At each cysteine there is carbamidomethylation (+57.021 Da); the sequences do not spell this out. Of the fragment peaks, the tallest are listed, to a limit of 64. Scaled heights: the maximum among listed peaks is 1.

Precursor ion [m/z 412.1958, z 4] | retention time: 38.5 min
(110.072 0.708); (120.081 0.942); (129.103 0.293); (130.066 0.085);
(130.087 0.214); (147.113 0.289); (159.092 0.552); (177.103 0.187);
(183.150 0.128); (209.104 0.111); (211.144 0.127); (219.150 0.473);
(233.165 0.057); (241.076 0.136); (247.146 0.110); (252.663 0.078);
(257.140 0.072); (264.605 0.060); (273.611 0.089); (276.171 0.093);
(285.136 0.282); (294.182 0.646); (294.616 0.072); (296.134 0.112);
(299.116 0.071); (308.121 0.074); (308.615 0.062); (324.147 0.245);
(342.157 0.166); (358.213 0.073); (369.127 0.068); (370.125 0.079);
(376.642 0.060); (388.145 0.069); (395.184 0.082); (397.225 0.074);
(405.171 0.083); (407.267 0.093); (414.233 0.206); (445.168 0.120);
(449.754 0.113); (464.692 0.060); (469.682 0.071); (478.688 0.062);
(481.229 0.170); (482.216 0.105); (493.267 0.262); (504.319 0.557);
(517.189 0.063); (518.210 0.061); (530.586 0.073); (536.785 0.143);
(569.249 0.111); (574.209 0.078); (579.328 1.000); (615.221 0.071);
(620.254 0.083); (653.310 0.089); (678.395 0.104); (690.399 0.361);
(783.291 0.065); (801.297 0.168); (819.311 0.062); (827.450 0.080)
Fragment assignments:
147.11,y1
294.18,y2
407.27,y3
504.32,y4
252.66,y4^2+
690.40,y5
414.23,y6^2+
449.75,y7^2+
493.27,y8^2+
536.79,y9^2+
285.14,b2
445.17,b3
574.21,b4
819.31,b7
478.69,b8^2+
620.25,b10^2+
129.10,y1-H2O
130.09,y1-NH3
276.17,y2-H2O
801.30,b7-H2O
469.68,b8-H2O^2+
257.14,a2
183.15,internal PI-CO
209.10,internal AH
211.14,internal PI
296.13,internal SAH
324.15,internal HW
358.21,internal PIF
395.18,internal AHW
397.23,internal WPI
482.22,internal SAHW
110.07,imm H
120.08,imm F
159.09,imm W
Peptide call: FHCESSAHWPIFK [0.99]
Modified residues: only the fixed ones
Elemental formula: C77H104N20O19S
Error: +2.0 ppm
Backbone bonds with an ion: 11 of 12
From protein: Eukaryotic translation initiation factor 3 subunit B (EIF3B, P55884)
Species: Homo sapiens
Order taken from the database: F1-H2

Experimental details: Sample from Homo sapiens. The fragments were produced by HCD.